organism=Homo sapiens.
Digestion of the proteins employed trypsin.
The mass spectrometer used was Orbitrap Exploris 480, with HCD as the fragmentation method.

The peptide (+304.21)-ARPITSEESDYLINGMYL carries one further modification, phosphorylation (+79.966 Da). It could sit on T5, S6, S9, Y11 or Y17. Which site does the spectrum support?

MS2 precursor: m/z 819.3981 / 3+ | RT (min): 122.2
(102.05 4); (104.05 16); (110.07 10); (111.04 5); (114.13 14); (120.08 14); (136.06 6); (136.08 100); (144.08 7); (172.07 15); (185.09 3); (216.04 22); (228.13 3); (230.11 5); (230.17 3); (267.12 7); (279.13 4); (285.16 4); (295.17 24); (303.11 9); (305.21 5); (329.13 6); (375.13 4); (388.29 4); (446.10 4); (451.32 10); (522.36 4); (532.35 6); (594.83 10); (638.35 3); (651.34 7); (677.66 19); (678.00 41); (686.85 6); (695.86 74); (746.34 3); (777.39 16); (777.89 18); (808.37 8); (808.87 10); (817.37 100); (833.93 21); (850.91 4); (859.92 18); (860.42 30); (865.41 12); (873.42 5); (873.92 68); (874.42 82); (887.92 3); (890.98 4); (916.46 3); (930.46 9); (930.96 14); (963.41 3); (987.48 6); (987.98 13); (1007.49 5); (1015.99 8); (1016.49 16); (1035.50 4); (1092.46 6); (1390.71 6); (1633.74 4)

The modification sits at Y11, so the peptide is (+304.21)-ARPITSEESDY(+79.97)LINGMYL. Judged by b9++ at 638.35, b10++ at 695.86 and b10+ at 1390.71, the fit is to Y11 and not to S9. The ion evidence from b8++ at 594.83, b10++ at 695.86 and b10+ at 1390.71 matches a modified Y11 and not a modification on S6. What is seen for b8++ at 594.83, b10++ at 695.86 and b10+ at 1390.71 fits Y11 and does not fit T5.

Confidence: 99%
Assignments:
102.05,immonium E
104.05,immonium M
136.08,immonium Y
144.08,internal-NG-CO
172.07,internal-NG
216.04,immonium Y(ph)
228.13,internal-IN
285.16,internal-ING
295.17,y2+
303.11,internal-NGM
305.21,whole tag
446.10,internal-SDY(+79.97)
532.35,b2+
594.83,b8++
638.35,b9++
686.85,b10-H2O++
695.86,b10++
808.37,b11-H2O++
808.87,b11-H2O++ 13C
817.37,b11++
865.41,b12-NH3++
873.92,b12++
874.42,b12++ 13C
930.46,b13++
930.96,b13++ 13C
987.48,b14++
987.98,b14++ 13C
1007.49,b15-NH3++
1015.99,b15++
1016.49,b15++ 13C
1390.71,b10+
1633.74,b11+